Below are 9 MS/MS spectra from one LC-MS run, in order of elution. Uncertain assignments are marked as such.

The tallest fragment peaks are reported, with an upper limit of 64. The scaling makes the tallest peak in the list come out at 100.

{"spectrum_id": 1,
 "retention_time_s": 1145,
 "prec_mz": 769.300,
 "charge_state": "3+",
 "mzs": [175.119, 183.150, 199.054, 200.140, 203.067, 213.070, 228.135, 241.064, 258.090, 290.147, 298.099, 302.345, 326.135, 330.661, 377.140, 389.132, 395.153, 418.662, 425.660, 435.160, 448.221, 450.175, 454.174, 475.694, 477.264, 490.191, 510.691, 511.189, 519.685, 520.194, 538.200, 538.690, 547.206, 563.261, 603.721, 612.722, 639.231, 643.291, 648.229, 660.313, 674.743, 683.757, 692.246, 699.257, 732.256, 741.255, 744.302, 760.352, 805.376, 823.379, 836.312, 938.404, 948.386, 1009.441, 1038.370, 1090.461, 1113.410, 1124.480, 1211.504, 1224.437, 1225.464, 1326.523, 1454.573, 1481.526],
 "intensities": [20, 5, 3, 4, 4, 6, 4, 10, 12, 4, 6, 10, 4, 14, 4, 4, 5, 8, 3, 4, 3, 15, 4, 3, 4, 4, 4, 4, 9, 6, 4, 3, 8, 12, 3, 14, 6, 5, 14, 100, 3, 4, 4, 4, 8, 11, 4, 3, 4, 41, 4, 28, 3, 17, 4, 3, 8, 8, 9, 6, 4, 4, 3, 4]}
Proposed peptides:
  C[+57.0215]PHC[+57.0215]HGTGADSDADYPIC[+57.0215]DR as its M+2 isotope (prob. 99%)
Modifications: carbamidomethylation on C1, carbamidomethylation on C4 and carbamidomethylation on C18
Calculated monoisotopic mass: 2302.8790 Da
Stretches of unproven order: C1-P2, C4-H5, G6-T7
Fragment assignments:
- y5, 660.313
- y6, 823.379
- y7, 938.404
- y1, 175.119
- y8, 1009.441
- y3, 450.175
- b12^2, 648.229
- y5^2, 330.661
- y4, 563.261
- b2, 258.090
- b14^2, 741.255
- y10, 1211.504
- b14-18^2, 732.256
- b10^2, 547.206
- y9, 1124.480
- b12-18^2, 639.231
- internal HC[+57.0215], 298.099
- y5-17, 643.291
- b3, 395.153
- y11, 1326.523
- b5, 692.246
- b10-18^2, 538.200
- y2, 290.147
- b8^2, 454.174
- internal HC[+57.0215]H, 435.160
- b14, 1481.526
- y6-18, 805.376
- internal ADSD, 389.132
- b13^2, 683.757
- b3-18, 377.140
- internal DS, 203.067
- y13, 1454.573
- b7^2, 425.660
- b13-18^2, 674.743

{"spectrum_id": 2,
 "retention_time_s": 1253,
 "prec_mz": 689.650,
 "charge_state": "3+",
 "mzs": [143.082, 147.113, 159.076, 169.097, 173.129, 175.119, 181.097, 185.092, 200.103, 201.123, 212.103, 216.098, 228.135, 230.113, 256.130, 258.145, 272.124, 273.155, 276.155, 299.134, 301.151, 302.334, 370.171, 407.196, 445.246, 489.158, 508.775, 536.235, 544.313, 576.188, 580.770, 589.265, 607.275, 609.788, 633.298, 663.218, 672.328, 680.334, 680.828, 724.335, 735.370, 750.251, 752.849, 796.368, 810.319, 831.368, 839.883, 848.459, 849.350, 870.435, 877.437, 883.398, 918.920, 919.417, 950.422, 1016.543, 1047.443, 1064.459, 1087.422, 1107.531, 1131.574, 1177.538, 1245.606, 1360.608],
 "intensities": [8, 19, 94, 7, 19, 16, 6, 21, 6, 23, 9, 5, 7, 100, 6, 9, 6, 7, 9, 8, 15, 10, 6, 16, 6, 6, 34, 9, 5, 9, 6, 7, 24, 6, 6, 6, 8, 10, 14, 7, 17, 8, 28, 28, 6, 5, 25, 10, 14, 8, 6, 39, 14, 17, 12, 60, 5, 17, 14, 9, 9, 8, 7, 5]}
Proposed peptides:
  TGAASSSGSDNDPALKAEMEK as its M+1 isotope (prob. 99%)
Modifications: none
Calculated monoisotopic mass: 2064.9270 Da
Stretches of unproven order: T1-G2, P13-A14
Fragment assignments:
- b3, 230.113
- b2, 159.076
- y9, 1016.543
- y17^2, 883.398
- y9^2, 508.775
- y15^2, 796.368
- y14^2, 752.849
- y16^2, 839.883
- y5, 607.275
- y1, 147.113
- y6, 735.370
- y18^2 iso1, 919.417
- y3, 407.196
- b4, 301.151
- y18^2, 918.920
- y12^2, 680.828
- y7, 848.459
- y4, 536.235
- y10, 1131.574
- y2, 276.155
- b3-18, 212.103
- y2-18, 258.145
- internal AA, 143.082
- a4, 273.155
- internal PA, 169.097
- y5-18, 589.265
- y11, 1245.606
- y13^2, 724.335
- b5-18, 370.171
- internal GAA, 200.103
- y16-17^2, 831.368

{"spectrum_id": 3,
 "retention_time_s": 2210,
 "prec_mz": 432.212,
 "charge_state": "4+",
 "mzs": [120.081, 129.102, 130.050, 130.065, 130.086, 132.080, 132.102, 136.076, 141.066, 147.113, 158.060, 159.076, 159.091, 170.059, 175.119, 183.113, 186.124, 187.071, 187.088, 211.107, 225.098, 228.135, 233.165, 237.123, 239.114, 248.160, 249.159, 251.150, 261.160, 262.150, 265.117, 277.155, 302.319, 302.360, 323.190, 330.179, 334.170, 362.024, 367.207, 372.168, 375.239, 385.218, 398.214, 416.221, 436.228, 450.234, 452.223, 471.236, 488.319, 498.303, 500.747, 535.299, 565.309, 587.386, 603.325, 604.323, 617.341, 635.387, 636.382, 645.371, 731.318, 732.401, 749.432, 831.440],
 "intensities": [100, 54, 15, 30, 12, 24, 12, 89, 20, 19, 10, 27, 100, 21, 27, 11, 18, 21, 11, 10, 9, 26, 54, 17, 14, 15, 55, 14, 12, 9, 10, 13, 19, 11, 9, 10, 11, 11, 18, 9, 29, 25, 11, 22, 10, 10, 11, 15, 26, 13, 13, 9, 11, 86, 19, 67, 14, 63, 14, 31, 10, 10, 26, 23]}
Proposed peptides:
  GKTYEEWGEFLHTK as its M+1 isotope (prob. 99%)
Modifications: none
Calculated monoisotopic mass: 1723.8206 Da
Stretches of unproven order: G1-K2, T3-Y4, E5-W7, G8-E9
Fragment assignments:
- imm(F), 120.081
- imm(W), 159.091
- imm(Y), 136.076
- y1-18, 129.102
- y5, 645.371
- y3, 385.218
- y7, 831.440
- y7^2, 416.221
- y1, 147.113
- b2, 186.124
- y3-18, 367.207
- y2, 248.160
- y8-17^2, 500.747
- y4, 498.303
- y1-17, 130.086
- b4, 450.234
- y5^2, 323.190

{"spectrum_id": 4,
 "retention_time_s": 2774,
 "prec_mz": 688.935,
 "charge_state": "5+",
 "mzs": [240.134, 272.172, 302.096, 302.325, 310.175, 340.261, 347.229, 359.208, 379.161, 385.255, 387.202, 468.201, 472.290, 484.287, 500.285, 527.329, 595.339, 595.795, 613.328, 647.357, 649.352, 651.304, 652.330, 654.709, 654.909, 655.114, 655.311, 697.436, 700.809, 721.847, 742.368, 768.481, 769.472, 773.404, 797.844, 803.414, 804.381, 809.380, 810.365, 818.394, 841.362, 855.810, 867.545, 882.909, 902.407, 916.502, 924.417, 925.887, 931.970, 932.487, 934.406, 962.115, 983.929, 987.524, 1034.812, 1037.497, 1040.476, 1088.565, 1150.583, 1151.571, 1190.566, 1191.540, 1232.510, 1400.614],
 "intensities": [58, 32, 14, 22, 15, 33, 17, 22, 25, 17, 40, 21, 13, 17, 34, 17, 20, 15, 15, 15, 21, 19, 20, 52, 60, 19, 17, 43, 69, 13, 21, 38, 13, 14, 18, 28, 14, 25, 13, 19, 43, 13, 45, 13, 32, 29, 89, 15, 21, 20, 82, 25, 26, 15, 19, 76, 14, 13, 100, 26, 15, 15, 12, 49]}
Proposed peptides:
  GIPAAFLFNKDGELVWSGHPASNEC[+57.0215]EEHLSK as its M+1 isotope (prob. 80%)
  GIPAAFLFN[+0.9840]KDGELVWSGHPASNEC[+57.0215]EEHLSK (prob. 5%)
Fragment assignments, assuming the first:
- y16^2, 934.406
- y12^2, 700.809
- y29^5 iso1, 654.909
- internal PAA, 240.134
- y29^5, 654.709
- y12, 1400.614
- y15^2, 841.362
- internal PAAF, 387.202
- internal PAAFL, 500.285
- y7, 902.407
- y17^2, 983.929
- y6, 742.368
- y29^5 iso2, 655.114
- y14^2, 797.844
- y29^5 iso3, 655.311
- y4, 484.287
- y3, 347.229
- internal PAAFLF, 647.357
- y5, 613.328
- y16-17^2, 925.887
- y18^2, 1040.476
- internal DGE, 302.096
- y10, 1232.510

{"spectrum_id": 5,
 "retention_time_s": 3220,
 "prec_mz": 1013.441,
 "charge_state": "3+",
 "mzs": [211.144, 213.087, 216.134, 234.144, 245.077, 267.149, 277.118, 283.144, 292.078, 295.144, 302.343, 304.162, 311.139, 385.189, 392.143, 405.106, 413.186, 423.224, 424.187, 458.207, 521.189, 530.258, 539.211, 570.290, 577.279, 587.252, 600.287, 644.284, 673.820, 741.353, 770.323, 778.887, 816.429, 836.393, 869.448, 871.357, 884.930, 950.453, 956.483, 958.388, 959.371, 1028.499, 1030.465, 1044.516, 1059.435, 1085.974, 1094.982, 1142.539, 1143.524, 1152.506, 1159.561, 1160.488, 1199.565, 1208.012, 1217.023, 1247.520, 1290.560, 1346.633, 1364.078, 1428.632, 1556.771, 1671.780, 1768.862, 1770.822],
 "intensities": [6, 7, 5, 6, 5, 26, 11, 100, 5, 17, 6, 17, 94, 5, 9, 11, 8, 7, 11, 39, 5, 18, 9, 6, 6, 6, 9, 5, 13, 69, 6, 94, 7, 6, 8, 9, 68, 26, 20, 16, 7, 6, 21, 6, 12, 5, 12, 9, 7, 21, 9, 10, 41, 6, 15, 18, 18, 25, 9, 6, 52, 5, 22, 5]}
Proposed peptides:
  FYFFEDEC[+57.0215]MPDPLFGGESKPNPEER as its M+1 isotope (prob. 99%)
Modifications: carbamidomethylation on C8
Calculated monoisotopic mass: 3036.2946 Da
Stretches of unproven order: F1-Y2, P12-L13, G16-E17, P20-N21, P22-E23, E24-R25
Fragment assignments:
- a2, 283.144
- b2, 311.139
- y14^2, 778.887
- y6, 741.353
- y16^2, 884.930
- y14, 1556.771
- y11, 1199.565
- b3, 458.207
- y17^2, 950.453
- internal FF-28, 267.149
- y12, 1346.633
- y16, 1768.862
- y18^2, 1030.465
- y20^2, 1152.506
- y8, 956.483
- y4, 530.258
- y22^2, 1290.560
- y2, 304.162
- internal FF, 295.144
- y21^2, 1217.023
- y12^2, 673.820
- y19^2, 1094.982
- internal FE, 277.118
- internal FFE, 424.187
- internal DEC[+57.0215], 405.106
- internal FED, 392.143
- y10, 1142.539
- internal FFED, 539.211
- y23^2, 1364.078
- y11^2, 600.287
- y7, 869.448
- internal PDPL, 423.224
- internal PD, 213.087
- internal YFFE, 587.252
- internal PDPLF, 570.290
- y15^2, 836.393
- y21-18^2, 1208.012
- internal PL, 211.144
- internal C[+57.0215]M, 292.078
- internal FEDE, 521.189
- internal SK, 216.134
- internal ED, 245.077
- y19-18^2, 1085.974
- y15, 1671.780

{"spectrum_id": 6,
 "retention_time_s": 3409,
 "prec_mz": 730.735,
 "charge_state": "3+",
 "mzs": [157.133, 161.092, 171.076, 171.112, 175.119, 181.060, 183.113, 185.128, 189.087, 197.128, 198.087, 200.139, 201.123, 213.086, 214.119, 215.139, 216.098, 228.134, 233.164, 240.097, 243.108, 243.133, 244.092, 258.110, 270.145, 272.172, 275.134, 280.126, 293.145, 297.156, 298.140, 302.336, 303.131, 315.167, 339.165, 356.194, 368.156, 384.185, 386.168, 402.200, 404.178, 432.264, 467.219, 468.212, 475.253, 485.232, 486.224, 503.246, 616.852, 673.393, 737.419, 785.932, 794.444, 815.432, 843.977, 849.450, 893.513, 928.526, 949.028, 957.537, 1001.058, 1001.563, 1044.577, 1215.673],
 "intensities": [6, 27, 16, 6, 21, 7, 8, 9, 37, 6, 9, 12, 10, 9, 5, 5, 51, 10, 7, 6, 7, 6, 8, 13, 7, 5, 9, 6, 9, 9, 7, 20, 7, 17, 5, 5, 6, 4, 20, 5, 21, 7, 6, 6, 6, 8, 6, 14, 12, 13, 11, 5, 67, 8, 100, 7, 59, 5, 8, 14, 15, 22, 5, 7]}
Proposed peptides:
  TSSQVVNQLSTVLASLETRR as its M+1 isotope (prob. 99%)
Modifications: none
Calculated monoisotopic mass: 2188.1812 Da
Stretches of unproven order: S10-E17, T18-R19
Fragment assignments:
- y15^2, 843.977
- y14^2, 794.444
- y16^2, 893.513
- internal SQ, 216.098
- b2, 189.087
- a2, 161.092
- y18^2 iso1, 1001.563
- b4, 404.178
- y1, 175.119
- b4-18, 386.168
- internal SQV, 315.167
- b2-18, 171.076
- y18^2, 1001.058
- y17^2, 957.537
- b5, 503.246
- y12^2, 673.393
- b3-18, 258.110
- y11^2, 616.852
- internal QV-28, 200.139
- y13^2, 737.419
- internal QV, 228.134
- internal LS, 201.123
- internal SQV-18, 297.156
- internal LA, 185.128
- internal SQ-18, 198.087
- y7-17, 815.432
- b5-18, 485.232
- internal LS-18, 183.113
- y17-17^2, 949.028
- y3, 432.264
- y11-17, 1215.673
- internal SSQ, 303.131
- internal NQ, 243.108
- internal LA-28, 157.133
- internal LE, 243.133
- b5-17, 486.224
- a5, 475.253
- y14-17^2, 785.932
- internal LE-28, 215.139
- y8-17, 928.526
- internal SSQV, 402.200
- internal NQL, 356.194
- internal VN, 214.119
- y19^2, 1044.577

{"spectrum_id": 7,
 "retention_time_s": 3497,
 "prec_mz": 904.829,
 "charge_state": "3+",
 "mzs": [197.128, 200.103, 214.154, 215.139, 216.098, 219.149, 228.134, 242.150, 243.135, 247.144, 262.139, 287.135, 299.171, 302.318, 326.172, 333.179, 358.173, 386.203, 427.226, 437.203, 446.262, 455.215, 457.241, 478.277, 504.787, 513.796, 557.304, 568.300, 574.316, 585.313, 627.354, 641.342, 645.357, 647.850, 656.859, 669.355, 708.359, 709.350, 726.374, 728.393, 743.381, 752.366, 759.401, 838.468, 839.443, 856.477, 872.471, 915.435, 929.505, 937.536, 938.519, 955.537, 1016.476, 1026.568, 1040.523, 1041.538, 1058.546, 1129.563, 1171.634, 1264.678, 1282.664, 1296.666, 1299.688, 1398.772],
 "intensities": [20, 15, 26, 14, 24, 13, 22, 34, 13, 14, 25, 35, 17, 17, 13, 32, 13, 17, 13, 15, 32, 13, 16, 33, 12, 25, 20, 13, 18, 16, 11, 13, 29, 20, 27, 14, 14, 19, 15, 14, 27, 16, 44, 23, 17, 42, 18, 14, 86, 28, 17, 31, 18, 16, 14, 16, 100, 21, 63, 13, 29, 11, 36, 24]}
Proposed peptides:
  QLTELTGLVASQAVQIEGLNAQLADK as its M+2 isotope (prob. 85%)
  QLTELTGLVASQ[+0.9840]AVQIEGLNAQLADK as its M+1 isotope (prob. 10%)
Modifications: none
Calculated monoisotopic mass: 2709.4549 Da
Stretches of unproven order: Q1-L2, T3-L5, T6-G7, S11-A13, D25-K26
Fragment assignments, assuming the first:
- y10, 1058.546
- y9, 929.505
- y11, 1171.634
- y7, 759.401
- b8, 856.477
- y12, 1299.688
- internal ASQ, 287.135
- b2, 242.150
- y4, 446.262
- y3, 333.179
- b9, 955.537
- y12-17, 1282.664
- y6, 645.357
- b9-18, 937.536
- b7, 743.381
- a2, 214.154
- y2, 262.139
- internal SQ, 216.098
- y13, 1398.772
- b8-18, 838.468
- internal VQ, 228.134
- internal LT-18, 197.128
- y8, 872.471
- y5, 574.316
- internal QAV, 299.171
- b9-17, 938.519
- b8-17, 839.443
- internal VASQ, 386.203
- y10-17, 1041.538
- b5, 585.313
- b10, 1026.568
- internal QA, 200.103
- b7-17, 726.374
- b6-17, 669.355
- y10-18, 1040.523
- internal LT, 215.139
- b4-17, 455.215
- b5-17, 568.300
- internal ASQA, 358.173
- internal QAVQ, 427.226
- internal EL, 243.135
- b3-17, 326.172
- y12-18^2, 641.342
- y6-18, 627.354

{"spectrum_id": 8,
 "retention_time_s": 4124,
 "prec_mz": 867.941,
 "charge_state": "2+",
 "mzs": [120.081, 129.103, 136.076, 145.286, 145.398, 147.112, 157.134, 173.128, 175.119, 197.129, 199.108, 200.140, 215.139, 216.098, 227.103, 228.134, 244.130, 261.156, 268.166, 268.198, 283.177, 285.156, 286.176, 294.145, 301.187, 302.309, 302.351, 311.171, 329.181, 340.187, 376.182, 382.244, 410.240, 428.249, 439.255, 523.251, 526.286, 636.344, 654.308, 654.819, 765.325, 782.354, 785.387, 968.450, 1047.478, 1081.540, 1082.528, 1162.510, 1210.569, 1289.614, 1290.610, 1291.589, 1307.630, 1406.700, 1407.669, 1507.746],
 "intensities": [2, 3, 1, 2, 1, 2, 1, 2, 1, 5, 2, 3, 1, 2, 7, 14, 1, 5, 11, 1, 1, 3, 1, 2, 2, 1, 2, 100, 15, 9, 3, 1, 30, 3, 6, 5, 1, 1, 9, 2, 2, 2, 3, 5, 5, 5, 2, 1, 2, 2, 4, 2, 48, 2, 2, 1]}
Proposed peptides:
  [+43.0058]-ALTVPELVSQMFDNK (prob. 85%)
  something unlisted (prob. 15%)
Modifications: carbamylation on the N-terminus
Calculated monoisotopic mass: 1733.8658 Da
Stretches of unproven order: A1-L2, V8-S9, Q10-M11
Fragment assignments:
- b3-18, 311.171
- y11, 1307.630
- b4-18, 410.240
- b3, 329.181
- b2, 228.134
- internal PEL, 340.187
- internal PE, 227.103
- internal VPEL, 439.255
- y8, 968.450
- y2, 261.156
- internal VP, 197.129
- y9, 1081.540
- y4, 523.251
- y11-17, 1290.610
- y3, 376.182
- y1-18, 129.103
- b4, 428.249
- a2, 200.140
- y6, 782.354
- y11-18, 1289.614
- y10, 1210.569
- internal PE-28, 199.108
- y12, 1406.700
- imm(F), 120.081
- internal SQ, 216.098
- y1, 147.112
- y6-17, 765.325
- a3, 301.187
- internal PELVS, 526.286
- internal LT, 215.139
- y2-17, 244.130
- y13, 1507.746

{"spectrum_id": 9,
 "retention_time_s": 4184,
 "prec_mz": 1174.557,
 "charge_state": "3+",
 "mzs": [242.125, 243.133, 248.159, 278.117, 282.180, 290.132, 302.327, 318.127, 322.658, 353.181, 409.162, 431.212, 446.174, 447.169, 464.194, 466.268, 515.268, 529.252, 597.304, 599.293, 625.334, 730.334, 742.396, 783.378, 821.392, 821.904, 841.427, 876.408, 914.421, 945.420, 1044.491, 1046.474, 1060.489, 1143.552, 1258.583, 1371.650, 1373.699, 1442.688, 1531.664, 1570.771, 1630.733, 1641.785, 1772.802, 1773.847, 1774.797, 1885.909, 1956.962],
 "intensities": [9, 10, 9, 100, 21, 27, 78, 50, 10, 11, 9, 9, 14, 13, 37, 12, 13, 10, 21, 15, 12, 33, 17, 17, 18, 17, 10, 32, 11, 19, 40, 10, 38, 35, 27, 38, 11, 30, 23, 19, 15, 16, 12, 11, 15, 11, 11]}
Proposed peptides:
  HFNMTVTNVVDIAQAMLAQNSSSPSPALMWMQ as its M+2 isotope (prob. 85%)
  something unlisted (prob. 15%)
Modifications: none
Calculated monoisotopic mass: 3518.6455 Da
Stretches of unproven order: H1-V6, T7-N8, M16-L17, Q19-S23, P24-S25, P26-M29, M31-Q32
Fragment assignments:
- y2, 278.117
- internal MW, 318.127
- b9, 1044.491
- b12, 1371.650
- y9, 1060.489
- y3, 464.194
- b10, 1143.552
- b6, 730.334
- y7, 876.408
- b13, 1442.688
- b11, 1258.583
- internal MW-28, 290.132
- internal PAL, 282.180
- internal PSPALM, 597.304
- b14, 1570.771
- b8, 945.420
- b15^2, 821.392
- b15, 1641.785
- y3-17, 447.169
- b18, 1956.962
- internal PSPA, 353.181
- b17, 1885.909
- internal LMW, 431.212

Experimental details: Derived from Giardia duodenalis assemblage B. Protease used: trypsin. Instrument: Q Exactive HF, HCD.